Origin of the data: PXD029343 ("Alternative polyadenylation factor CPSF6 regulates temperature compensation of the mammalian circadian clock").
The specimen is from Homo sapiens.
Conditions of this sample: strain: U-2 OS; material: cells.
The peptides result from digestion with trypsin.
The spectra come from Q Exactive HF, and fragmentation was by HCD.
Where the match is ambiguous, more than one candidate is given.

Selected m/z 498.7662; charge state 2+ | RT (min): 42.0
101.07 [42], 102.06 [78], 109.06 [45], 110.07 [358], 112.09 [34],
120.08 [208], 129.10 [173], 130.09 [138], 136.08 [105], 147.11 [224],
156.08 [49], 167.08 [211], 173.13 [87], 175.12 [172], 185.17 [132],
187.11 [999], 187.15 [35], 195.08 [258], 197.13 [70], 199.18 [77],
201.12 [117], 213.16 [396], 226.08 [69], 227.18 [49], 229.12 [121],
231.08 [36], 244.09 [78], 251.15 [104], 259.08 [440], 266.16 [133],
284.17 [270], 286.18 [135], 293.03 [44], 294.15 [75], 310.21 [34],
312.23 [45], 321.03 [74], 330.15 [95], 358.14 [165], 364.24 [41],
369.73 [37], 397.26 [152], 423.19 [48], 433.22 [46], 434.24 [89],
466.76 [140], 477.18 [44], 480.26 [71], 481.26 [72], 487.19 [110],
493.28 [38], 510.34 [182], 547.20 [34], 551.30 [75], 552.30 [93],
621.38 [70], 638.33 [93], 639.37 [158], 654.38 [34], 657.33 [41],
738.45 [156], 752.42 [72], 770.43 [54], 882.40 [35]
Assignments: y1+ +K 147.11 | y2+ +H 284.17 | y3+ +L 397.26 | y4+ +I 510.34 | y6+ +VE 738.45 | y6++ 369.73 | b2+ +(-17.03)-QM(+15.99) 259.08 | b3+ +V 358.14 | b4+ +E 487.19 | y1-H2O+ 129.10 | y1-NH3+ 130.09 | y2-H2O+ 266.16 | y5-H2O+ 621.38 | y7-H2O++ 434.24 | b2-CH4SO+ 195.08 | b3-CH4SO+ 294.15 | b4-CH4SO+ 423.19 | a2+ 231.08 | a3+ 330.15 | precursor-CH4SO++ 466.76 | internal-ILH 364.24 | internal-EILH 493.28 | imm(Q) 101.07 | imm(E) 102.06 | imm(H) 110.07
Matches: {"(-17.03)-QM(+15.99)VEILHK": 0.99}
PTMs: cyclisation to pyroglutamate on the N-terminus and oxidation on M2
Elemental formula: C44H73N11O13S
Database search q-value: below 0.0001
Taxon: Homo sapiens
Measured neutral mass: 995.518 Da